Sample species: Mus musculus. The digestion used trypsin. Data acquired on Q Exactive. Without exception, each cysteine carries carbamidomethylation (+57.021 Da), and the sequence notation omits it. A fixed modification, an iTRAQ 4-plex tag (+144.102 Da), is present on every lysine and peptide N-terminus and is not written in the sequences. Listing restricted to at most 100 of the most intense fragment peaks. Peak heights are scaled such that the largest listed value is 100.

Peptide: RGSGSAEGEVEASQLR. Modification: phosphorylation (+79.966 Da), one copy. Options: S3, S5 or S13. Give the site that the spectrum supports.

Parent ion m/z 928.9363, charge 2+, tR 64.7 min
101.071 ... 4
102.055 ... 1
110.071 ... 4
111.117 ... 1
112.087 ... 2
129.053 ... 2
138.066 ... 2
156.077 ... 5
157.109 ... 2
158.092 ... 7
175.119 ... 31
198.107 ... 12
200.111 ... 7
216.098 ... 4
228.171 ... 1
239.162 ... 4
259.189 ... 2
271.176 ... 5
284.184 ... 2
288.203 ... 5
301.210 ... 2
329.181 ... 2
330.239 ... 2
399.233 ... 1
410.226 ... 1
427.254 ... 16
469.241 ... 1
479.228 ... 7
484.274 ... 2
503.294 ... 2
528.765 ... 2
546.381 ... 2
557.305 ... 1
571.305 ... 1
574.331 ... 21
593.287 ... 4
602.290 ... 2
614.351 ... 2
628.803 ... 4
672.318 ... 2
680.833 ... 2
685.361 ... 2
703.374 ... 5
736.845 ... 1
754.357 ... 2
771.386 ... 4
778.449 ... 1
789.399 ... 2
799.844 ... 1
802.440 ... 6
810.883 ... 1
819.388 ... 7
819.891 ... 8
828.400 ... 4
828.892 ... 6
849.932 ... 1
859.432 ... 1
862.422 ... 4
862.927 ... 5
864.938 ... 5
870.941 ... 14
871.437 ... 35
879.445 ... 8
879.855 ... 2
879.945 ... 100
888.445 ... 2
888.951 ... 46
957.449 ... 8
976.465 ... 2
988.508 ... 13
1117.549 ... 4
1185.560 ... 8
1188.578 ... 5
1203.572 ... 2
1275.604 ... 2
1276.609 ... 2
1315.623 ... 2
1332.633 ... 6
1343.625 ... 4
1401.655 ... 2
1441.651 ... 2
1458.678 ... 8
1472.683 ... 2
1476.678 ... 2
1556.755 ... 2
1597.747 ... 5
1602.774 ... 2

The modification resides on S3; written in full, RGS[Phospho]GSAEGEVEASQLR. Evidence: y12 at 1275.604 and y13 at 1332.633. Fits S3. Does not fit S5. Evidence: y5 at 574.331, y9 at 988.508 and y13 at 1332.633. Fits S3. Does not fit S13.

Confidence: 99%
Labelled peaks: 175.119: y1 +R | 288.203: y2 +L | 503.294: y4 +SQ | 574.331: y5 +A | 703.374: y6 +E | 802.440: y7 +V | 988.508: y9 +GE | 1117.549: y10 +E | 1188.578: y11 +A | 1275.604: y12 +S | 1332.633: y13 +G | 301.210: b1 +R | 157.109: y1-H2O | 158.092: y1-NH3 | 271.176: y2-NH3 | 399.233: y3-NH3 | 557.305: y5-NH3 | 685.361: y6-H2O | 1315.623: y13-NH3 | 1401.655: y14-H3PO4 | 1458.678: y15-H3PO4 | 427.254: b3-H3PO4 | 484.274: b4-H3PO4 | 571.305: b5-H3PO4 | 771.386: b7-H3PO4 | 828.400: b8-H3PO4 | 957.449: b9-H3PO4 | 479.228: b9-H3PO4 2+ | 528.765: b10-H3PO4 2+ | 1185.560: b11-H3PO4 | 593.287: b11-H3PO4 2+ | 628.803: b12-H3PO4 2+ | 1343.625: b13-H3PO4 | 672.318: b13-H3PO4 2+ | 330.239: a2 | 879.945: precursor-H3PO4 2+ | 216.098: int. SQ | 329.181: int. SQL | 101.071: imm Q | 102.055: imm E | 112.087: imm R-NH3 | 1276.609: y12 M+1